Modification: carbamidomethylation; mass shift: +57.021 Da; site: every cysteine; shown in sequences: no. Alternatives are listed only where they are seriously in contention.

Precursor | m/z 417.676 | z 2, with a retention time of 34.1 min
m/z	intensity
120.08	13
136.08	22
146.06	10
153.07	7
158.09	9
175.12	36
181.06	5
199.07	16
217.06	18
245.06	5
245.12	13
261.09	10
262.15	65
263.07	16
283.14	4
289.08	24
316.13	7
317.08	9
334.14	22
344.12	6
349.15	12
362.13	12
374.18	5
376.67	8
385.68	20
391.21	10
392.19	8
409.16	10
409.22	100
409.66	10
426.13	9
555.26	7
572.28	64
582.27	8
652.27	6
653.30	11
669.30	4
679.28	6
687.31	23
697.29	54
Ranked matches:
1. M[Oxidation]DYFSR 99%
PTMs: oxidation on M1
Chemical formula: C36H51N9O12S
Monoisotopic mass: 833.3378 Da
Backbone bonds with an ion: 5 of 5
From protein: LIM/homeobox protein Lhx6 (LHX6, Q9UPM6)
Observed mass: 833.337 Da
Fragment ions:
120.08,F immonium
136.08,Y immonium
158.09,y1-NH3
175.12,y1
199.07,b2-CH4SO
245.06,b2-H2O
245.12,y2-NH3
262.15,y2
263.07,b2
362.13,b3-CH4SO
385.68,parent-CH4SO(2+)
391.21,y3-H2O
392.19,y3-NH3
409.16,parent-NH3(2+)
409.22,y3
409.66,parent-NH3(2+) M+1
426.13,b3
555.26,y4-NH3
572.28,y4
669.30,y5-H2O
687.31,y5

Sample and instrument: Organism: Homo sapiens. The protease used was trypsin. Fragmentation technique: HCD.